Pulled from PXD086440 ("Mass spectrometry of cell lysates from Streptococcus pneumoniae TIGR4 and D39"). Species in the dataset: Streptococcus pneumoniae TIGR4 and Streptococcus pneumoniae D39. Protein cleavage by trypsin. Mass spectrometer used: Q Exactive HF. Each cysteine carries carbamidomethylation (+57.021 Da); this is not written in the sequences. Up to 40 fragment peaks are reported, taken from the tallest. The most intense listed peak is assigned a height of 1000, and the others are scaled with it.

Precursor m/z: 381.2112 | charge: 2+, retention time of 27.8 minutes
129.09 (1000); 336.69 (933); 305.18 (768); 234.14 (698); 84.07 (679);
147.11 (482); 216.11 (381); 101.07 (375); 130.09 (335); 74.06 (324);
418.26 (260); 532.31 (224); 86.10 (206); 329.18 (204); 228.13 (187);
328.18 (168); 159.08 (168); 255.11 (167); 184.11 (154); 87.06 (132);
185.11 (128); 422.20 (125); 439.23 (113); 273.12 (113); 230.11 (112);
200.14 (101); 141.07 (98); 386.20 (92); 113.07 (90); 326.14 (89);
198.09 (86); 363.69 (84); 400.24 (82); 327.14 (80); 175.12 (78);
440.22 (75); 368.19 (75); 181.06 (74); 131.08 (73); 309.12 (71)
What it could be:
1. AGTNLASK - 99%
Modified residues: none; Formula: C31H56N10O12; Precursor error: -0.1 ppm; Matched intensity: 61%; Bond coverage: 4 of 7; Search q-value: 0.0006; Source protein: Probable manganese-dependent inorganic pyrophosphatase (ppaC, Q04JL5); Position in protein: 189-196; Observed mass: 760.408 Da; Stretches of unproven order: A1-T3, N4-L5
Identified fragments:
| m/z | ion |
|---|---|
| 147.11 | y1+ |
| 234.14 | y2+ |
| 305.18 | y3+ |
| 532.31 | y5+ |
| 230.11 | b3+ |
| 130.09 | y1-NH3+ |
| 336.69 | y7-H2O++ |
| 326.14 | b4-H2O+ |
| 439.23 | b5-H2O+ |
| 101.07 | a2+ |
| 131.08 | internal GT-CO |
| 141.07 | internal GT-H2O |
| 159.08 | internal GT |
| 200.14 | internal NL-CO |
| 228.13 | internal NL |
| 255.11 | internal GTN-H2O |
| 273.12 | internal GTN |
| 329.18 | internal TNL |
| 74.06 | imm. T |
| 86.10 | imm. L/I |
| 87.06 | imm. N |